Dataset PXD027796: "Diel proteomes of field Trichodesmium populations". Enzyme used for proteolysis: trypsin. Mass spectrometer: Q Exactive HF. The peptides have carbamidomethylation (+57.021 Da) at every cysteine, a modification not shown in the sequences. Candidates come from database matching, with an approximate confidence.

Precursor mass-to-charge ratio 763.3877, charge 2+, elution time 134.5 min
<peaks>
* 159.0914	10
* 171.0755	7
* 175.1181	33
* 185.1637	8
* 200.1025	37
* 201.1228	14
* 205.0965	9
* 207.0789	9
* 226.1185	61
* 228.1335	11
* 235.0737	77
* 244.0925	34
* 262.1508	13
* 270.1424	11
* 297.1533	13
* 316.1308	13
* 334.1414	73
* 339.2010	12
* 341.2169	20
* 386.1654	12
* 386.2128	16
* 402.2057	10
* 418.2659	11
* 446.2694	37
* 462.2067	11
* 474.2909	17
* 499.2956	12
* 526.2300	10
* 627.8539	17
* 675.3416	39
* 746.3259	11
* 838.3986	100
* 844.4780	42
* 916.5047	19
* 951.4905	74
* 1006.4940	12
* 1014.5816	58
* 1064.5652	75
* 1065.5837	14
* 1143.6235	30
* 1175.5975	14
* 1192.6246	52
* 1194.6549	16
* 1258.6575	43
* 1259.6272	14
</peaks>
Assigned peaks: 175.1181 -> y1+ +R | 262.1508 -> y2+ +S | 446.2694 -> y4+ +AL | 675.3416 -> y6+ +ND | 838.3986 -> y7+ +Y | 951.4905 -> y8+ +L | 1064.5652 -> y9+ +L | 1192.6246 -> y10+ +Q | 235.0737 -> b2+ +M[Oxidation]S | 334.1414 -> b3+ +V | 462.2067 -> b4+ +Q | 1175.5975 -> y10-NH3+ | 171.0755 -> b2-CH4SO+ | 270.1424 -> b3-CH4SO+ | 316.1308 -> b3-H2O+ | 207.0789 -> a2+ | 201.1228 -> LS internal | 228.1335 -> VQ internal | 341.2169 -> VQL internal
Likeliest peptide: M[Oxidation]SVQLLYNDALSR - 99%
Mods: oxidation on M1 | Chemical formula: C65H108N18O22S | Share of listed intensity explained: 55% | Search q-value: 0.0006 | Precursor neutral mass: 1524.761 Da | Order not fixed by the main ion series: M1-S2, N8-D9, A10-L11